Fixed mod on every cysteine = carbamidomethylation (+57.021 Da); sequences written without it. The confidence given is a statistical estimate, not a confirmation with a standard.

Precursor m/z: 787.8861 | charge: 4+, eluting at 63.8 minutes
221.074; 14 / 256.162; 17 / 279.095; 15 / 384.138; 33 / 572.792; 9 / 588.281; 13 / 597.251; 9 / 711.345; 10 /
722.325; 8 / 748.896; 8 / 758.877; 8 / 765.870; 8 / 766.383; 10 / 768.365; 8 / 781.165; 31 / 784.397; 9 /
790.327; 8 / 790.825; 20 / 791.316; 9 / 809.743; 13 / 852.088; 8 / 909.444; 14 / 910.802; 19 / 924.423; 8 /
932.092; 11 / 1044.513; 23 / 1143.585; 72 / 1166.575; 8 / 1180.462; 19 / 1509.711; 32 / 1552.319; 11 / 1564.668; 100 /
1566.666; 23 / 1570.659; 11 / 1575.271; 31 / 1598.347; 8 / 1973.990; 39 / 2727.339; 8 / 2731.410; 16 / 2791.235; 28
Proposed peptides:
1. LFALNHNLSEQNHNELVPQLMNGGMAEK, uncertain, 60%
Identified fragments:
m/z 588.28: y11^2
m/z 758.88: y14^2
m/z 1509.71: y27-NH3^2
m/z 1973.99: b17

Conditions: The material is from Cuniculiplasma divulgatum. The sample: strain: S5 (JCM 30642T); material: cells; medium: modified DSMZ medium 88. Digest: trypsin.